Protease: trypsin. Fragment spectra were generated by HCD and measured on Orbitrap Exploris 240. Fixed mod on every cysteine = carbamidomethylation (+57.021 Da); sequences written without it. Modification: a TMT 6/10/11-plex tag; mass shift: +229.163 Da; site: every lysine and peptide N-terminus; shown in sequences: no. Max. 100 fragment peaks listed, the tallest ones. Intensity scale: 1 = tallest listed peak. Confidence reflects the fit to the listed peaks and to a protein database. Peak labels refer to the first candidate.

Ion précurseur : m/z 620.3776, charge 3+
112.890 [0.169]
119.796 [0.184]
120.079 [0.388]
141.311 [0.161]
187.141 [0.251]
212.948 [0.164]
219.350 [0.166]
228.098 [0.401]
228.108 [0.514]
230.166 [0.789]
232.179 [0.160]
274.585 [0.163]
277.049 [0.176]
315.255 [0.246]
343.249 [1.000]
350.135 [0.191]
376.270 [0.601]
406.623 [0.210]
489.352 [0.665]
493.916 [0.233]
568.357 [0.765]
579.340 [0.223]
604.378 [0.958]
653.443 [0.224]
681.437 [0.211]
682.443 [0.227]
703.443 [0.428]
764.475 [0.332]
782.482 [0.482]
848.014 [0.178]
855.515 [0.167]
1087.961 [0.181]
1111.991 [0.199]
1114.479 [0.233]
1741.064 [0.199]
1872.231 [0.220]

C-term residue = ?
Lysine (K).

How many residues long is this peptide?
Its length is 12 residues.

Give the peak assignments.
y1 +K = 376.27; y2 +L = 489.35; y3 +D = 604.38; y4 +V = 703.44; b1 +I = 343.25; b3 +PQ = 568.36; b4 +I = 681.44; b5 +T = 782.48; b5-H2O = 764.48; a1 = 315.26; a4 = 653.44; imm. F = 120.08; whole tag = 230.17

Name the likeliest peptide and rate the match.
1. IPQITLNFVDLK	very high

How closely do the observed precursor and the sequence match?
Since the calculated m/z is 620.3851, the error works out to -12.0 ppm.

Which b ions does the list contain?
b1, b3, b4 and b5.